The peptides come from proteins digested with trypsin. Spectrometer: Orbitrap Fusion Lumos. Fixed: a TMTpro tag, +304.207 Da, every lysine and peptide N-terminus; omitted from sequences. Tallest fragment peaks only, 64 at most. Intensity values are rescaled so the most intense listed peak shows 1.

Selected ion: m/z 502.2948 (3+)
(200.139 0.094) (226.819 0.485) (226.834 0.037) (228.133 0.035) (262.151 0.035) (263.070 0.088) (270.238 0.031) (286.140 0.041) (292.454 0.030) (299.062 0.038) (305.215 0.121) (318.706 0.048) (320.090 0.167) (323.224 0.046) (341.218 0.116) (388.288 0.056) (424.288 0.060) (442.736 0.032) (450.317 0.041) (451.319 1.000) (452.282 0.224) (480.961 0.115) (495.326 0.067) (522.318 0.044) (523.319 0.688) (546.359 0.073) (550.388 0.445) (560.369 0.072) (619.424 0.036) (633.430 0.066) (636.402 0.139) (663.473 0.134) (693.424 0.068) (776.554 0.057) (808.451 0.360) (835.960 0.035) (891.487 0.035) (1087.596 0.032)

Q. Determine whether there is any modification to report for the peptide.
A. Yes, it bears oxidation on M6.

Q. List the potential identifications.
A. FAIGDM[+15.9949]VK
Conf.: secure

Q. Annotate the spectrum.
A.
  451.319 y1
  523.319 b2
  550.388 y2
  808.451 b5
  452.282 b1
  320.090 GDM[+15.9949] internal
  636.402 b3
  305.215 tag ion
  480.961 parent-CH4SO^3+
  263.070 DM[+15.9949] internal
  693.424 b4
  495.326 a2
  424.288 a1
  286.140 IGD internal
  891.487 b6-CH4SO